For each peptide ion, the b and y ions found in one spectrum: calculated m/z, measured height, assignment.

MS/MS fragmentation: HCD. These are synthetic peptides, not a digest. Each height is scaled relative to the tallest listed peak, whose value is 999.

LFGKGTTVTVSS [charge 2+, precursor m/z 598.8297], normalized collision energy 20
193.082:999 [y2],
546.308:674 [b11^2],
1004.578:489 [b10],
502.792:390 [b10^2],
503.298:388 [b5],
905.509:315 [b9],
453.258:301 [b9^2],
804.461:260 [b8],
261.160:210 [b2],
393.198:206 [y4],
936.500:175 [y10],
292.150:174 [y3],
542.288:64 [y11^2],
604.345:63 [b6],
446.276:55 [b4],
593.314:38 [y6],
705.393:35 [b7],
492.266:33 [y5],
106.050:26 [y1],
402.734:20 [b8^2],
318.181:16 [b3],
1091.609:14 [b11],
1083.568:14 [y11],
468.753:9 [y10^2],
879.478:6 [y9],
751.383:6 [y8]

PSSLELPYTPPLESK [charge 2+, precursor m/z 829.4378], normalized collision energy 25
1031.541:999 [y9],
627.335:599 [b6],
670.377:452 [y6],
514.251:369 [b5],
1144.625:186 [y10],
988.499:114 [b9],
385.208:98 [b4],
234.145:91 [y2],
771.425:86 [y7],
272.124:81 [b3],
363.187:79 [y3],
185.092:71 [b2],
1273.667:66 [y11],
934.488:50 [y8],
147.113:39 [y1],
573.324:35 [y5],
887.451:34 [b8],
724.388:33 [b7],
386.216:27 [y7^2],
1473.784:22 [y13],
516.274:21 [y9^2],
476.271:18 [y4],
1424.731:13 [b13],
572.816:11 [y10^2]

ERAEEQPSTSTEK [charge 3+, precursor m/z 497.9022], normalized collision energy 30
749.368:999 [y7],
615.273:613 [b5],
375.187:541 [y7^2],
743.332:518 [b6],
652.315:302 [y6],
486.231:286 [b4],
565.283:220 [y5],
464.235:133 [y4],
308.140:63 [b5^2],
377.203:60 [y3],
147.113:47 [y1],
372.170:38 [b6^2],
286.151:32 [b2],
276.155:19 [y2],
420.696:13 [b7^2],
243.619:10 [b4^2],
283.145:9 [y5^2]

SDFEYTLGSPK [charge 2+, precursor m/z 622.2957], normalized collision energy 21
765.414:999 [y7],
521.266:810 [y9^2],
894.457:555 [y8],
602.351:479 [y6],
1041.525:401 [y9],
331.198:367 [y3],
479.177:351 [b4],
203.066:339 [b2],
350.135:307 [b3],
388.219:279 [y4],
244.166:249 [y2],
501.303:173 [y5],
642.241:121 [b5],
913.394:110 [b8],
743.288:63 [b6],
1000.426:62 [b9],
856.372:40 [b7],
1156.552:23 [y10],
578.780:20 [y10^2],
147.113:16 [y1],
383.211:8 [y7^2],
447.732:4 [y8^2]

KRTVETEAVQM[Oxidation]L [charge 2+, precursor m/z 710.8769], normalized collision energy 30
1014.558:999 [b9],
279.137:859 [y2],
1142.616:661 [b10],
571.812:555 [b10^2],
915.489:500 [b8],
645.330:409 [b11^2],
407.196:338 [y3],
844.452:278 [b7],
458.248:266 [b8^2],
507.783:233 [b9^2],
614.362:195 [b5],
506.264:71 [y4],
715.410:68 [b6],
422.730:52 [b7^2],
485.319:52 [b4],
132.102:40 [y1],
577.301:38 [y5],
285.203:35 [b2],
807.392:17 [y7],
358.208:14 [b6^2],
1289.652:13 [b11]

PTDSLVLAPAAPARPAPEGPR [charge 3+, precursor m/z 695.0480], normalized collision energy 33
735.912:999 [y15^2],
785.447:755 [y16^2],
643.852:705 [y13^2],
679.370:657 [y14^2],
314.135:334 [b3],
401.167:294 [b4],
329.193:287 [y3],
943.018:251 [y19^2],
885.505:190 [y18^2],
514.251:189 [b5],
199.108:180 [b2],
993.542:173 [y20^2],
841.989:171 [y17^2],
613.319:110 [b6],
175.119:75 [y1],
723.378:60 [y7],
595.325:53 [y12^2],
524.288:35 [y10^2],
726.403:29 [b7],
555.289:25 [y5],
680.883:24 [b14^2],
272.172:24 [y2],
559.807:21 [y11^2],
797.440:15 [b8],
1286.696:14 [y13],
440.243:10 [y8^2]

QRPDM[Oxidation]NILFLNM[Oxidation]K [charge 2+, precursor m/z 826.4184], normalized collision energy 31
984.493:999 [b8],
1131.562:927 [b9],
294.148:804 [y2],
521.275:711 [y4],
1244.646:578 [b10],
147.113:345 [y1],
497.247:333 [b4],
408.191:332 [y3],
668.344:263 [y5],
285.167:220 [b2]

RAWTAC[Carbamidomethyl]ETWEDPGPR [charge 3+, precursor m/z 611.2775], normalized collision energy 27
426.246:999 [y4],
670.315:337 [y6],
976.431:277 [b8],
856.395:274 [y7],
586.310:253 [b5],
875.383:232 [b7],
746.340:153 [b6],
541.273:139 [y5],
957.442:124 [y8],
515.273:67 [b4],
213.627:64 [y4^2],
1086.485:54 [y9],
488.719:54 [b8^2],
428.701:54 [y7^2],
175.119:45 [y1],
329.193:32 [y3]

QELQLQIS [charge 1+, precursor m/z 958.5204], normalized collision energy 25
740.394:999 [b6],
853.478:907 [b7],
612.335:868 [b5],
499.251:723 [b4],
371.193:481 [b3],
258.108:162 [b2],
588.335:125 [y5],
701.419:122 [y6],
460.277:93 [y4],
347.193:91 [y3],
106.050:20 [y1]

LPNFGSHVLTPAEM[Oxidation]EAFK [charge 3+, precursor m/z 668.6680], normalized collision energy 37
938.429:999 [y8],
753.368:874 [b7],
377.188:655 [b7^2],
469.718:601 [y8^2],
641.296:472 [y5],
294.181:438 [y2],
147.113:432 [y1],
852.436:402 [b8],
841.376:377 [y7],
365.218:363 [y3],
1039.476:341 [y9],
321.152:313 [y5^2],
494.261:307 [y4],
211.144:293 [b2],
426.722:291 [b8^2],
770.339:264 [y6],
1152.561:205 [y10],
520.242:137 [y9^2],
1251.629:98 [y11],
616.309:65 [b6],
738.364:53 [y13^2],
325.187:48 [b3],
965.520:39 [b9]